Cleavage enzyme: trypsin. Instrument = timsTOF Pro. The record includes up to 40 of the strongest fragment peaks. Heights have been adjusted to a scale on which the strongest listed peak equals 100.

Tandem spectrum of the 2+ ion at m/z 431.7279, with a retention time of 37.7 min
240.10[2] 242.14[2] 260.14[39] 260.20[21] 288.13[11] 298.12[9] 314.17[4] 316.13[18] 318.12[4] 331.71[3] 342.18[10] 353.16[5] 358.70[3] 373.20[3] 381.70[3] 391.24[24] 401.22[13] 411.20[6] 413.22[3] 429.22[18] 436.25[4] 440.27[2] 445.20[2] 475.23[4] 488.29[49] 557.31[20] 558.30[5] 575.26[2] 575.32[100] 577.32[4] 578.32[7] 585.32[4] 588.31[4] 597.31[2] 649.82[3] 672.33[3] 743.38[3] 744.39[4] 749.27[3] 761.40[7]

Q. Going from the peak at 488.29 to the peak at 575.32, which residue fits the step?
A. The separation is 87.03, consistent with serine (S) at residue mass 87.03.

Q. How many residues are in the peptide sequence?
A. Number of residues: 7.

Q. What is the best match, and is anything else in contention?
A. TWSPMLK [99%]

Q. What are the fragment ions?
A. 575.32 y5; 488.29 y4; 260.14 a2; 391.24 y3; 260.20 y2; 557.31 y5-H2O; 316.13 int(SPM); 429.22 int(SPML); 288.13 b2; 342.18 int(PML); 298.12 int(SPM-H2O); 761.40 y6; 558.30 y5-NH3; 743.38 y6-H2O

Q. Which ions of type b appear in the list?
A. b2.

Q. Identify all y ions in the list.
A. y2, y3, y4, y5 and y6.

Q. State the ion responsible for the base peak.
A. What appears at m/z 575.32 is y5, namely the last 5 residues (SPMLK), charge 1+.